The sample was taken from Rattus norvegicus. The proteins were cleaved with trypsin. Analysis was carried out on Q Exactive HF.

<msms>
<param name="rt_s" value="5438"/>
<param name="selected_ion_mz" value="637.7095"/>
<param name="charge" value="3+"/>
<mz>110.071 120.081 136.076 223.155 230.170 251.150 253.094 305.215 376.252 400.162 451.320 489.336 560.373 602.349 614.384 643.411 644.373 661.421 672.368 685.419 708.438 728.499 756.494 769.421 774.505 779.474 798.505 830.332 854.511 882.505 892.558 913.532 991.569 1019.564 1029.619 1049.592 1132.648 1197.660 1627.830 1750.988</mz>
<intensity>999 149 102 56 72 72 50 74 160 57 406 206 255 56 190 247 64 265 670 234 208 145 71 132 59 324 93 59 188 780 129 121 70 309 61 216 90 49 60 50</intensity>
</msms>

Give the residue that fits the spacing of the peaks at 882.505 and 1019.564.
A gap of 137.059 fits histidine (H), residue mass 137.059.

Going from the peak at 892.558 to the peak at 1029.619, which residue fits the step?
Observed 137.061, residue mass 137.059, matched to histidine (H).

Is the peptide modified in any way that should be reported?
Yes. Mods: a TMTpro tag on the N-terminus and a TMTpro tag on K11.

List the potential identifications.
(tmtpro)-GYFPIHLAAWK(tmtpro) (very high, 99%)

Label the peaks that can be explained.
imm(H) = 110.071, imm(F) = 120.081, imm(Y) = 136.076, internal IH-CO = 223.155, internal IH = 251.150, cleaved tag = 305.215, y1 = 451.320, b8²⁺ = 602.349, a3 = 644.373, b3 = 672.368, y3 = 708.438, b4 = 769.421, y4 = 779.474, a5 = 854.511, b5 = 882.505, y5 = 892.558, a6 = 991.569, b6 = 1019.564, y6 = 1029.619, b7 = 1132.648

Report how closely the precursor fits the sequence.
That is an error of +0.2 ppm, since the calculated m/z is 637.7094.

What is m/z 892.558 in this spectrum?
Assignment for m/z 892.558: y5, i.e. the last 5 residues (LAAWK), charge 1+.

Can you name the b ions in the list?
b3, b4, b5, b6, b7 and b8.